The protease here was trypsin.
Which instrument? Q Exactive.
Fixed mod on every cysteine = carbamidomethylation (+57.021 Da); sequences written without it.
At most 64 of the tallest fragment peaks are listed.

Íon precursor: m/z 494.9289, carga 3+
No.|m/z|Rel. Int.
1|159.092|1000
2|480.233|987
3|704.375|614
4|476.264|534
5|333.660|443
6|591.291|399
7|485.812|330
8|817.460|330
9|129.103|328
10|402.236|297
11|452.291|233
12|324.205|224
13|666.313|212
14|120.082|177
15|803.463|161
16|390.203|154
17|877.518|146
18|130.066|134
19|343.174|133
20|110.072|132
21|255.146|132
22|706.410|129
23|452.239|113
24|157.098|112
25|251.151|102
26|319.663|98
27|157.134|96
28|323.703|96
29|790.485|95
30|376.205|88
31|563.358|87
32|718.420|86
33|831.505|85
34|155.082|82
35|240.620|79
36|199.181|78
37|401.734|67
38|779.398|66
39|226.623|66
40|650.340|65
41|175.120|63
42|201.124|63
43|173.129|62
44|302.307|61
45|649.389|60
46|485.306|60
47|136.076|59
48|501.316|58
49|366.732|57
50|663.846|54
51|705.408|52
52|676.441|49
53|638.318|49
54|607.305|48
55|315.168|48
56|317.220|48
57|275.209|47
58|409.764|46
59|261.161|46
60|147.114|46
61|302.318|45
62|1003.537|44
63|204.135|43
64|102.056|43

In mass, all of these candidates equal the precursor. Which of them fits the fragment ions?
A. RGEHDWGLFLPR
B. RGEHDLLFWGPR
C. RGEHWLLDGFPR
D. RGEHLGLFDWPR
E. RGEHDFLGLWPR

C, that is, RGEHWLLDGFPR. How many b and y ions does each candidate match? 6 for A, 6 for B, 13 for C, 7 for D and 6 for E.

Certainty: firm, 99%
Peak labels: imm. W = 159.092 | b4 = 480.233 | y6 = 704.375 | y4 = 476.264 | b5(2+) = 333.660 | y5 = 591.291 | y7 = 817.460 | b5 = 666.313 | imm. F = 120.082 | b6(2+) = 390.203 | b3 = 343.174 | imm. H = 110.072 | y2-NH3 = 255.146 | a4 = 452.239 | b4(2+) = 240.620 | b6 = 779.398 | y1 = 175.120 | a5 = 638.318 | y8 = 1003.537 | imm. E = 102.056